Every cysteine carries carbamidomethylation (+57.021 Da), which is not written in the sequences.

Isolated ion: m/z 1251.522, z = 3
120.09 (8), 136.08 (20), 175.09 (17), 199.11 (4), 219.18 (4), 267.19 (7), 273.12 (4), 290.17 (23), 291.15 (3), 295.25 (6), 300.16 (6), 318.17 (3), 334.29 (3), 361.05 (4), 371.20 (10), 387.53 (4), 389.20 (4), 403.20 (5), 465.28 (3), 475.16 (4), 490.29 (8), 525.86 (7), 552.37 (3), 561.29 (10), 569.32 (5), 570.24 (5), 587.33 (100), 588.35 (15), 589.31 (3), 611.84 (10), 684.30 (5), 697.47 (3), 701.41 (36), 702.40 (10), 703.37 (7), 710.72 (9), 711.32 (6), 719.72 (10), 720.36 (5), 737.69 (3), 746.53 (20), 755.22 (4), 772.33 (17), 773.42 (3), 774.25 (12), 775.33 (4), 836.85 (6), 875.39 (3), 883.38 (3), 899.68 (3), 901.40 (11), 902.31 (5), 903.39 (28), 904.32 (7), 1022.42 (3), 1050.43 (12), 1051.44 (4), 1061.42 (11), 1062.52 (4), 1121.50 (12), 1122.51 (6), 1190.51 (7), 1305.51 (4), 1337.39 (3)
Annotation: y1 +R at 175.09, y2 +D at 290.17, y3 +I at 403.20, y4 +S at 490.29, y5 +P at 587.33, y6 +N at 701.41, y7 +A at 772.33, y8 +E at 901.40, y9 +C at 1061.42, y10 +E at 1190.51, y11 +D at 1305.51, b3 +RVD at 371.20, b7 at 774.25, b8 +E at 903.39, b9 +F at 1050.43, b9++ at 525.86, b10 +A at 1121.50, b10++ at 561.29, b11++ +T at 611.84, b13++ +DT at 719.72, b15++ +AY at 836.85, y2-NH3 at 273.12, y5-H2O at 569.32, y5-NH3 at 570.24, y6-NH3 at 684.30, y8-H2O at 883.38, a8 at 875.39, a9 at 1022.42, imm F at 120.09, imm Y at 136.08, y5 isotope at 588.35, y6 isotope at 702.40, y7 isotope at 773.42, b7 isotope at 775.33, b8 isotope at 904.32, b9 isotope at 1051.44, y9 isotope at 1062.52, b10 isotope at 1122.51
Candidates: {"RVDTCAAEFATDTAYMYSTYEDECEANPSIDR as its M+1 isotope": "highly likely, 85%", "other": "less likely, 15%"}
Chemical formula: C156H231N41O61S3
Order not fixed by the main ion series: R1-D3, T4-A7, D12-T13, A14-Y15, M16-E21

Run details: The sample: organism: Salmonella enterica serovar Typhimurium; material: cells; medium: M9CA medium with glucose. The proteins had been digested by trypsin. Tandem mass spectra were obtained on Orbitrap Fusion Lumos. Fragment tolerance: 0.5 m/z.